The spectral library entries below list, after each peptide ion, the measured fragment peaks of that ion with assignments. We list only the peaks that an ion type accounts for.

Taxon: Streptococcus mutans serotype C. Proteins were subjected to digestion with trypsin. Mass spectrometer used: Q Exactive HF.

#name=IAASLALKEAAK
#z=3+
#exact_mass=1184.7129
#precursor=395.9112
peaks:
* 843.525: 78 y8
* 730.441: 220 y7
* 659.407: 67 y6
* 546.326: 62 y5
* 201.124: 57 y2-17
* 185.129: 54 b2
* 157.134: 73 a2
* 147.113: 76 y1
* 143.081: 55 int(AA)
* 129.103: 70 y1-18
* 115.087: 52 int(AA-28)
* 86.097: 1000 L/I immonium
* 84.082: 149 K-17 immonium
//
P(correct): 0.99

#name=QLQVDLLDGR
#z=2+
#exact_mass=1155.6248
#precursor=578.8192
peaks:
* 915.489: 578 y8
* 898.462: 208 y8-17
* 787.429: 642 y7
* 688.359: 835 y6
* 573.333: 487 y5
* 569.812: 304 p-18(2+)
* 460.247: 287 y4
* 370.206: 130 b3
* 353.181: 601 b3-17
* 352.197: 182 b3-18
* 347.167: 155 y3
* 242.149: 193 b2
* 232.140: 879 y2
* 228.132: 90 int(QV)
* 225.121: 180 b2-17
* 224.138: 341 b2-18
* 214.154: 462 a2
* 175.118: 250 y1
* 158.092: 118 y1-17
* 101.071: 539 a1
* 86.097: 1000 L/I immonium
* 84.045: 410 Q-17 immonium
//
P(correct): 0.99

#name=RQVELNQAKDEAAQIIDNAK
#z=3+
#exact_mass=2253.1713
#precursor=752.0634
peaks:
* 1187.581: 673 y11
* 943.512: 165 y9
* 939.504: 1000 b8
* 911.502: 287 a8
* 872.486: 498 y8
* 868.465: 603 b7
* 840.472: 170 a7
* 740.405: 565 b6
* 673.378: 197 y6
* 626.364: 189 b5
* 560.301: 195 y5
* 513.276: 556 b4
* 447.219: 467 y4
* 332.193: 486 y3
* 218.150: 230 y2
//
P(correct): 0.99

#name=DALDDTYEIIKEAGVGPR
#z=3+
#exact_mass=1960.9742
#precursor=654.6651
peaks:
* 1331.720: 153 y12
* 1168.673: 330 y11
* 1039.626: 597 y10
* 926.543: 1000 y9
* 888.470: 238 y16(2+)
* 831.918: 468 y15(2+)
* 822.904: 72 y15-18(2+)
* 813.456: 812 y8
* 774.905: 146 y14(2+) M+1
* 774.400: 137 y14(2+)
* 717.399: 136 y13(2+) M+1
* 716.891: 86 y13(2+)
* 685.363: 537 y7
* 666.370: 184 y12(2+)
* 556.319: 413 y6
* 485.280: 189 y5
* 394.160: 148 int(TYE)
* 332.109: 193 int(DDT)
* 329.194: 147 y3
* 314.098: 78 int(DDT-18)
* 293.112: 208 int(YE)
* 265.118: 131 int(TY)
* 229.118: 127 int(LD)
* 187.071: 618 b2
* 159.076: 954 a2
* 136.075: 230 Y immonium
//
P(correct): 0.99